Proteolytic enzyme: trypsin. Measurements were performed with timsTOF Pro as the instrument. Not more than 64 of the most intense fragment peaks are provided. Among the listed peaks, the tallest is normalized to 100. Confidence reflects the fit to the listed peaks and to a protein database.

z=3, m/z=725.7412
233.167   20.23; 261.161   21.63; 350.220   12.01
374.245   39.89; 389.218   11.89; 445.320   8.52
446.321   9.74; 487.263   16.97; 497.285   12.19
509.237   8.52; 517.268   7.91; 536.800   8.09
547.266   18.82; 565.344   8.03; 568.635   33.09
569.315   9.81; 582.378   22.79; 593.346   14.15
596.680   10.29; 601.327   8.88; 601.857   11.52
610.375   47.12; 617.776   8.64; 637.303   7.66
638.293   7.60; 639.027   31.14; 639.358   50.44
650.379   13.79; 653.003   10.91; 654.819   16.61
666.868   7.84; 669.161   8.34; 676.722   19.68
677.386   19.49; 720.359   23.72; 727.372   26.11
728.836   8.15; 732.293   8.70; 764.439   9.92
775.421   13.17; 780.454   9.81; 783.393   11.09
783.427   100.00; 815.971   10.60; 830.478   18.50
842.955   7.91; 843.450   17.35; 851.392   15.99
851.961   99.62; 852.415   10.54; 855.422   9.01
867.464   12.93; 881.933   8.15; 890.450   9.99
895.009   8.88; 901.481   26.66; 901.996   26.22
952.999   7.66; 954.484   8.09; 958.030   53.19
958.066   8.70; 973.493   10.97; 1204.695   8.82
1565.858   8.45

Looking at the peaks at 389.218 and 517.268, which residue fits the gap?
A difference of 128.050 is observed; it matches glutamine (Q), residue mass 128.059.

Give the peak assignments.
389.218 [y3+ +QNK], 517.268 [y4+ +Q], 973.493 [y8+], 487.263 [y8++], 1565.858 [y13+], 783.427 [y13++], 851.961 [y14++ +H], 901.481 [y15++ +V], 601.327 [y15+++], 639.027 [y16+++ +L], 676.722 [y17+++ +L], 261.161 [b2+ +FL], 374.245 [b3+ +L], 610.375 [b5+ +VH], 601.857 [b10++], 650.379 [b11++ +P], 780.454 [b13++ +PY], 958.030 [b16++ +VQQ], 842.955 [y14-H2O++], 843.450 [y14-NH3++], 536.800 [b9-NH3++], 593.346 [b10-NH3++], 233.167 [a2+], 582.378 [a5+], 350.220 [internal-LVH], 639.358 [y16+++ M+1]

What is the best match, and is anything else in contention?
FLLVHPERPLPPYVQQNK - high, 99%